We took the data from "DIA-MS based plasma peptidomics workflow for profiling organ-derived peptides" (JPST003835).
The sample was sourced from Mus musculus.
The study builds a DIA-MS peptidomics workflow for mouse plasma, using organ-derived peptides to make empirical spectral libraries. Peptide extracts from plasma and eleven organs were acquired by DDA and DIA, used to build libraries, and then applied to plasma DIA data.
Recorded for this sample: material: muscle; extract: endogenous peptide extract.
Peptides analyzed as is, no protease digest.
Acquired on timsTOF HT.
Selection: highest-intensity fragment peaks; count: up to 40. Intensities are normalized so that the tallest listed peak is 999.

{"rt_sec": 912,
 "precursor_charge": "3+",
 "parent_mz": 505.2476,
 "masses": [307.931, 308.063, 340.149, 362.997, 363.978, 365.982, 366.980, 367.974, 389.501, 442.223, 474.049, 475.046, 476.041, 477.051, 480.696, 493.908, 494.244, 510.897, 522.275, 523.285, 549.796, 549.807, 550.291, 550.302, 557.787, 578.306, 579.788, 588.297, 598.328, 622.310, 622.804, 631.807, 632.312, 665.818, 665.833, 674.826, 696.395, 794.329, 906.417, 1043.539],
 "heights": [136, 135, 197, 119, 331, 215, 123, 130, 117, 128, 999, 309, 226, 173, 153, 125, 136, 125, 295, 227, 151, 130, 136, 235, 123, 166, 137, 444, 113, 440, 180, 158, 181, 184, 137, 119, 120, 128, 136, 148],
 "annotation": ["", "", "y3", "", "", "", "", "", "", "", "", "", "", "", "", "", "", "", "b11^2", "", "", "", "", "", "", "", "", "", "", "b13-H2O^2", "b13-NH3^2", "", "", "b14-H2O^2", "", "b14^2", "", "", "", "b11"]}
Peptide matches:
#1 LKMRGSQAGGGMSSF, weak, 60%
#2 another sequence or form, weak, 40%
Precursor neutral mass: 1512.721 Da